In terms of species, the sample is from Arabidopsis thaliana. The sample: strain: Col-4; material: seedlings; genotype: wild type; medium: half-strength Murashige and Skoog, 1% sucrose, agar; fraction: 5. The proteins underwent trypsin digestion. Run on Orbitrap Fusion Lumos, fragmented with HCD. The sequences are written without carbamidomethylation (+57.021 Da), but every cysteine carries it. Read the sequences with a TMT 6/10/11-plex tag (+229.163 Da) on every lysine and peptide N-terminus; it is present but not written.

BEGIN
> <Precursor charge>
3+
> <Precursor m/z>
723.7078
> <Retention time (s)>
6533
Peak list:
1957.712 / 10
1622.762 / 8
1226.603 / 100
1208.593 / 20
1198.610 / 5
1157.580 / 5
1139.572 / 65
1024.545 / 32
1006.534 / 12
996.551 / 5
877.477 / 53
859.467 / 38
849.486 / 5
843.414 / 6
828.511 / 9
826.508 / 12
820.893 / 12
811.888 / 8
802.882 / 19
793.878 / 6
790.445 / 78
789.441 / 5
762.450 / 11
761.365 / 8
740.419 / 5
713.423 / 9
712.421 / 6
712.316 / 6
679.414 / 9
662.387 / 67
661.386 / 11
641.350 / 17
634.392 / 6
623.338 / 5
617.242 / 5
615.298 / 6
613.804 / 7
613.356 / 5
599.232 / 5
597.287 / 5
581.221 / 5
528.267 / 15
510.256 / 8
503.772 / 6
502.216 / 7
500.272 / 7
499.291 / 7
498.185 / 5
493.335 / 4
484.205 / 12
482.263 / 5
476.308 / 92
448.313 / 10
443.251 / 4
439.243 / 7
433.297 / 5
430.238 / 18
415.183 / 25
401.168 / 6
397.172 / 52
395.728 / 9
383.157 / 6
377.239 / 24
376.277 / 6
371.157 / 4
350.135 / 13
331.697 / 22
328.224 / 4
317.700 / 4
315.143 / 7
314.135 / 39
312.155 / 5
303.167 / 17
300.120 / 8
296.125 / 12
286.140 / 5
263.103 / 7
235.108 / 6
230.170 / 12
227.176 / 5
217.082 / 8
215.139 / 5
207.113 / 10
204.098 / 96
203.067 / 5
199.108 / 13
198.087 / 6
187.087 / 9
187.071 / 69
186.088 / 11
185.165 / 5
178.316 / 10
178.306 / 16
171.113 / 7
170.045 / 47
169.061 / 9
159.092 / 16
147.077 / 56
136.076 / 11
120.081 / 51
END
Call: FVWQSFDSPTDTLLVGQ
Chance of being right: 0.99
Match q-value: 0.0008
Specificity: one end was not made by the enzyme
Order not shown by the fragments: P9-L14
Annotation: 147.077: y1, 204.098: y2, 303.167: y3, 377.239: b1, 476.308: b2, 662.387: b3, 790.445: b4, 877.477: b5, 1024.545: b6, 1139.572: b7, 1226.603: b8, 186.088: y2-H2O, 187.071: y2-NH3, 286.140: y3-NH3, 613.356: y6-NH3, 859.467: b5-H2O, 1006.534: b6-H2O, 1208.593: b8-H2O, 1622.762: b12-H2O, 448.313: a2, 634.392: a3, 762.450: a4, 849.486: a5, 996.551: a6, 1198.610: a8, 171.113: internal PT-CO, 199.108: internal PT, 203.067: internal DS, 207.113: internal SF-CO, 215.139: internal TL, 217.082: internal TD, 227.176: internal LL, 235.108: internal SF, 263.103: internal FD, 296.125: internal PTD-H2O, 300.120: internal DSP, 314.135: internal PTD, 315.143: internal WQ, 328.224: internal TLL, 350.135: internal SFD, 401.168: internal DSPT, 415.183: internal PTDT, 443.251: internal DTLL, 528.267: internal PTDTL, 641.350: internal PTDTLL, 120.081: Imm-F, 159.092: Imm-W, 230.170: tag ion